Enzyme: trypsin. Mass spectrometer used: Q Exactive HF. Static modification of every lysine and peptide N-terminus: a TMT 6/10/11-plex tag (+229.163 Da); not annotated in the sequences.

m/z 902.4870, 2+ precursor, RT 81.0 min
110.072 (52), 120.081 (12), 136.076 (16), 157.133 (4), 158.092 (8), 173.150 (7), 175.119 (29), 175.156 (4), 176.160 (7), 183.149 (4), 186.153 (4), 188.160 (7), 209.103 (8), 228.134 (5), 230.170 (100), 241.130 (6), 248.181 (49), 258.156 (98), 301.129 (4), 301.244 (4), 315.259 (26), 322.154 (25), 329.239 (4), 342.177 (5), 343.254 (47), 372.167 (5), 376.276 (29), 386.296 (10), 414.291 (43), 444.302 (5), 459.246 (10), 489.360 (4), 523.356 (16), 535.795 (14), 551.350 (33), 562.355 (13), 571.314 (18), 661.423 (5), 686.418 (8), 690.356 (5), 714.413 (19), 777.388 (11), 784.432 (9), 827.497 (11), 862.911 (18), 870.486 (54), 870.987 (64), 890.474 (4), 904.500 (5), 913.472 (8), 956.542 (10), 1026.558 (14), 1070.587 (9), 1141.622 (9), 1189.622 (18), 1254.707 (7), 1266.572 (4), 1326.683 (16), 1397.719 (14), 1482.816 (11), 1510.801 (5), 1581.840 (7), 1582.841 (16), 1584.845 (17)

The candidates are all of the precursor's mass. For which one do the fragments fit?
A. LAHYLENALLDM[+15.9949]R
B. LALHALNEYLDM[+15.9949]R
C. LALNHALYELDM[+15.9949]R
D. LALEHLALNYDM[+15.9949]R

A
b and y ions that find a matching peak: 14 for A, 6 for B, 6 for C and 5 for D.

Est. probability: 99%
Peak labels:
- 110.072: immonium H
- 136.076: immonium Y
- 158.092: y1-NH3
- 175.119: y1
- 230.170: cleaved tag
- 258.156: y2-CH4SO
- 315.259: a1
- 322.154: y2
- 343.254: b1
- 372.167: int. AHY
- 386.296: a2
- 414.291: b2
- 523.356: a3
- 535.795: b7++
- 551.350: b3
- 571.314: b8++
- 686.418: a4
- 714.413: b4
- 784.432: y7-CH4SO
- 827.497: b5
- 870.486: prec-CH4SO++
- 870.987: prec-CH4SO++ isotope
- 913.472: y8-CH4SO
- 956.542: b6
- 1026.558: y9-CH4SO
- 1070.587: b7
- 1141.622: b8
- 1189.622: y10-CH4SO
- 1254.707: b9
- 1326.683: y11-CH4SO
- 1397.719: y12-CH4SO
- 1482.816: b11